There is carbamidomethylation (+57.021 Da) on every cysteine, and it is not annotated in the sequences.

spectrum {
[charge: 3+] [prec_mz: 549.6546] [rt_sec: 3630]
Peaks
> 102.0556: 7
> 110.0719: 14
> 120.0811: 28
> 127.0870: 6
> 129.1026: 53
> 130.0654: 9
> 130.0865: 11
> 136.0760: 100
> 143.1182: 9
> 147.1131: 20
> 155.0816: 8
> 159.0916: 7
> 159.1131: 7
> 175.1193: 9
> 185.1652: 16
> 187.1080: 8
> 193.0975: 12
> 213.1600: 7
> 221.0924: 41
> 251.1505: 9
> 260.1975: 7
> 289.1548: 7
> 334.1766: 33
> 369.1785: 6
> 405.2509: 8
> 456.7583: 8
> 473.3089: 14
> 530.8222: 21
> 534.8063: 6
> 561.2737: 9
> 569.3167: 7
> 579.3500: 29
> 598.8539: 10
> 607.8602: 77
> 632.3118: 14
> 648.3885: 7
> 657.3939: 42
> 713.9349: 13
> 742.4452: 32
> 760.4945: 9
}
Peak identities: 127.0870: internal GP-CO, 129.1026: y(1)-H2O, 130.0865: y(1)-NH3, 136.0760: immonium Y, 147.1131: y(1), 155.0816: internal GP, 185.1652: internal LV-CO, 193.0975: a(2), 213.1600: internal LV, 221.0924: b(2), 260.1975: y(2), 334.1766: b(3), 369.1785: internal VGPN[+0.9840], 473.3089: y(9)++, 530.8222: y(10)++, 579.3500: y(11)++, 598.8539: y(12)-H2O++, 607.8602: y(12)++, 648.3885: y(13)-H2O++, 657.3939: y(13)++, 713.9349: y(14)++, 742.4452: y(15)++, 760.4945: y(7)
Shortlist:
#1 YGLVGPN[+0.9840]GKGKTTLLK 0.99
PTMs: deamidation on N7
Formula: C75H127N19O22
Intensity explained: 78%
Protein match: ATP-binding cassette sub-family F member 1 (ABCF1, Q8NE71)
Taxon: Homo sapiens
Precursor neutral mass: 1645.942 Da
Order not shown by the fragments: G8-K9, G10-L14

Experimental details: The sample was obtained from Homo sapiens. Conditions of this sample: strain: K562; material: cytoplasmic fraction; extract: total protein; method: nanoLC-MS/MS Q Exactive Plus, data-dependent. Digested with trypsin. These are HCD spectra.